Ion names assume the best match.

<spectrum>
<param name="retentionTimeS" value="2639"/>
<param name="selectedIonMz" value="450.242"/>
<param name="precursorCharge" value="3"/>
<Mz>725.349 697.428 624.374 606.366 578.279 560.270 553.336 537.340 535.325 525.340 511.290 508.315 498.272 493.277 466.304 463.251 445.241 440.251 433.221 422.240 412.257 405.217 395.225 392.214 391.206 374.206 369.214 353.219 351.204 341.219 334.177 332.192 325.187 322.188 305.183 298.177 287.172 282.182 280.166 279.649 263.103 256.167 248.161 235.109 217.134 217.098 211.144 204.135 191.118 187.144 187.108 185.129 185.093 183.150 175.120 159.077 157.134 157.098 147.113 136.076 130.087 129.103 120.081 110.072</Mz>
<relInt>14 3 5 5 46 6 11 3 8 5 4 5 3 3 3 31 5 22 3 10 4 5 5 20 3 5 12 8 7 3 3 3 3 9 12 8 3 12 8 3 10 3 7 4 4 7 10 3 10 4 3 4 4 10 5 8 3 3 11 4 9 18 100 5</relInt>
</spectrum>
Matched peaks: 120.08: imm(F), 129.10: y1-H2O, 130.09: y1-NH3, 147.11: y1, 157.10: a2, 157.13: LA-CO internal, 159.08: AS internal, 183.15: PL-CO internal, 185.09: b2, 185.13: LA internal, 211.14: PL internal, 235.11: FD-CO internal, 248.16: y2, 256.17: LAA internal, 263.10: FD internal, 280.17: b3-H2O, 282.18: PLA internal, 287.17: y3-H2O, 298.18: b3, 305.18: y3, 341.22: a4, 351.20: b4-H2O, 353.22: PLAA internal, 369.21: b4, 374.21: y4-H2O, 392.21: y4, 412.26: a5, 422.24: b5-H2O, 440.25: b5, 445.24: y5-H2O, 463.25: y5, 466.30: PLAAL internal, 525.34: a6, 535.33: b6-H2O, 537.34: PLAALA internal, 553.34: b6, 560.27: y6-H2O, 578.28: y6, 606.37: b7-H2O, 624.37: b7, 725.35: y7
Peptide call: SPLAALAFDASGTK
Chance of being right: 0.99
Other candidates: nothing close
Formula: C60H97N15O20 | Theoretical neutral mass: 1347.7034 Da | Explained intensity: 83% | Cleavages seen: 12 of 13 | Protein match: WD repeat domain phosphoinositide-interacting protein 2 (WIPI2, Q9Y4P8) | Neutral mass: 1347.704 Da | Residues whose order the peaks leave open: S1-P2

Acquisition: The origin of the sample is Homo sapiens. The spectra were recorded with HCD fragmentation.